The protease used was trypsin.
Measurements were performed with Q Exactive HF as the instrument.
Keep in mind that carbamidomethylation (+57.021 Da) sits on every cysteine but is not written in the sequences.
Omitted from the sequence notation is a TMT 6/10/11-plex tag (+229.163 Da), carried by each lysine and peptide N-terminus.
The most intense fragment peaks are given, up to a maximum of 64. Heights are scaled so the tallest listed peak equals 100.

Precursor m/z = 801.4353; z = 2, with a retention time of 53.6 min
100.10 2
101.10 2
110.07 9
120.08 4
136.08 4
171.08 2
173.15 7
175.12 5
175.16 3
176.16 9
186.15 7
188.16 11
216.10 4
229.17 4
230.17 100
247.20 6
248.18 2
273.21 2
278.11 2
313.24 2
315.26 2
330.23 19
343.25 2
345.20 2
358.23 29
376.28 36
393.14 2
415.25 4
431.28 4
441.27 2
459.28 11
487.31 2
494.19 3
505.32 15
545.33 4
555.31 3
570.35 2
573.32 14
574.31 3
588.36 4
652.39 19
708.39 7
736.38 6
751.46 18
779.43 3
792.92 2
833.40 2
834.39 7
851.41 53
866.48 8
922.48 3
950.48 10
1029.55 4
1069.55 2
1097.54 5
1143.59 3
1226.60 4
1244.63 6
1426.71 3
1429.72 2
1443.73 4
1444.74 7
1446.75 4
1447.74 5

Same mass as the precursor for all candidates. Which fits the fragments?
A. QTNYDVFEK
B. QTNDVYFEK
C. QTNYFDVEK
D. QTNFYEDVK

Result: A, QTNYDVFEK. The matched b and y ions number 16 for A, 12 for B, 12 for C and 8 for D.

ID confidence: firm
Peak identities: 120.08 immonium F | 136.08 immonium Y | 216.10 int TN | 230.17 cleaved tag | 278.11 int NY | 330.23 a(1) | 358.23 b(1) | 376.28 y(1) | 393.14 int NYD | 431.28 a(2) | 441.27 b(2)-H2O | 459.28 b(2) | 487.31 y(2)-H2O | 494.19 int TNYD | 505.32 y(2) | 545.33 a(3) | 555.31 b(3)-H2O | 573.32 b(3) | 652.39 y(3) | 708.39 a(4) | 736.38 b(4) | 751.46 y(4) | 792.92 precursor-NH3++ | 833.40 b(5)-H2O | 834.39 b(5)-NH3 | 851.41 b(5) | 866.48 y(5) | 922.48 a(6) | 950.48 b(6) | 1029.55 y(6) | 1069.55 a(7) | 1097.54 b(7) | 1143.59 y(7) | 1226.60 b(8) | 1244.63 y(8)